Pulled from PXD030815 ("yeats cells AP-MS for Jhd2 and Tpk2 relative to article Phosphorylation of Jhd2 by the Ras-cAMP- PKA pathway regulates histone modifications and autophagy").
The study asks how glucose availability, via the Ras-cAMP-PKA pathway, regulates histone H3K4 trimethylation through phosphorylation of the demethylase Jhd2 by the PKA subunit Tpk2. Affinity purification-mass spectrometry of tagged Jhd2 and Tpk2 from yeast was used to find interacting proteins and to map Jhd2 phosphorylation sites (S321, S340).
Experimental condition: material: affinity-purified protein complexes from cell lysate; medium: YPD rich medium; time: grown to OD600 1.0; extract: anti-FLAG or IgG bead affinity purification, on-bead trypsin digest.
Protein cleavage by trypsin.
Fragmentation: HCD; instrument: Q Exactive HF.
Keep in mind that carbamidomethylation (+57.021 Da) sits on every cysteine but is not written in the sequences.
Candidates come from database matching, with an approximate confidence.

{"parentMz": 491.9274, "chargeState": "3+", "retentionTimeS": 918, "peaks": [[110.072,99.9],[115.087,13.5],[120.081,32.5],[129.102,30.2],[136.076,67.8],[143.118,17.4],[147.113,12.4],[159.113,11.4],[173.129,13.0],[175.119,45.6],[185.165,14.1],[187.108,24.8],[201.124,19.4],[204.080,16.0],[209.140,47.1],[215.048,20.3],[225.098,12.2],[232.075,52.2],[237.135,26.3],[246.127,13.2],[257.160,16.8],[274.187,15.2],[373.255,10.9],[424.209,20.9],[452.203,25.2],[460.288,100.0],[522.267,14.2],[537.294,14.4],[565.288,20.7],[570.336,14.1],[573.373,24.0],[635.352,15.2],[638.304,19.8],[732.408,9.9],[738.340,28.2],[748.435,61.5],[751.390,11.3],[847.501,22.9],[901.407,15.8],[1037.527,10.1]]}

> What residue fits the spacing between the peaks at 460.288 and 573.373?
A gap of 113.085 fits leucine or isoleucine (L/I), residue mass 113.084.

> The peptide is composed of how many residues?
Number of residues: 13.

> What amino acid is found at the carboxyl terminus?
The residue is arginine (R).

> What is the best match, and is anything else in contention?
IVSHGDEYISVVR (prob. 0.99)

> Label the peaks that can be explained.
y4+: 460.288
H immonium: 110.072
Y immonium: 136.076
y1+: 175.119
b7+: 738.340
internal VS: 187.108
y5+: 573.373
internal IS: 201.124
y2-NH3+: 257.160
b8+: 901.407
y2+: 274.187
a2+: 185.165
internal IS-CO: 173.129
internal SH: 225.098
internal VS-CO: 159.113
y3+: 373.255
y9+: 1037.527

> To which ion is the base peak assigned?
Ion: y4+. m/z: 460.288. Corresponds to the last 4 residues (SVVR), charge 1+.

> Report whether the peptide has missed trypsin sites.
No site was missed.

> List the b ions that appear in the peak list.
b7 and b8.